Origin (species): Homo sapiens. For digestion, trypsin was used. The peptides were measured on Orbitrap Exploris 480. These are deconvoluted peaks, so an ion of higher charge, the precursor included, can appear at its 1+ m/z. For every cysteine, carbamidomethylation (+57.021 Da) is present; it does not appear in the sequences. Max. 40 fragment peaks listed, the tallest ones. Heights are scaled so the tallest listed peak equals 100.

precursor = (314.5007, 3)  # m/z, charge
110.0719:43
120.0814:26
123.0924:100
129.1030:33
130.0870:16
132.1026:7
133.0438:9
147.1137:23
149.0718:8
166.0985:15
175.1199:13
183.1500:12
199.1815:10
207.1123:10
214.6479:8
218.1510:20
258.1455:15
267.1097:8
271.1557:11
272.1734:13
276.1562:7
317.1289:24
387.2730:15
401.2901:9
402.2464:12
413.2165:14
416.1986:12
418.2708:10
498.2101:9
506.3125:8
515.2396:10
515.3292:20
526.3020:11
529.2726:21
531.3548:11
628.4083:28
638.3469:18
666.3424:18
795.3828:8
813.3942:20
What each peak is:
- 110.0719: Imm-H
- 129.1030: a1
- 130.0870: y1-NH3
- 133.0438: Imm-C(cam)
- 147.1137: y1
- 207.1123: y3++
- 258.1455: y2-H2O
- 276.1562: y2
- 317.1289: b2
- 413.2165: y3
- 416.1986: b3
- 526.3020: y4
- 638.3469: a5
- 666.3424: b5
- 795.3828: b6
Best hit: (+43.01)-LCVLHEK, fairly high, 90%
Modifications: carbamylation on the N-terminus
Theoretical neutral mass: 940.4800 Da
Error: +0.2 ppm
Bonds covered: 5 of 6
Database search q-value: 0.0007
Measured neutral mass: 940.480 Da
Residues whose order the peaks leave open: L1-C2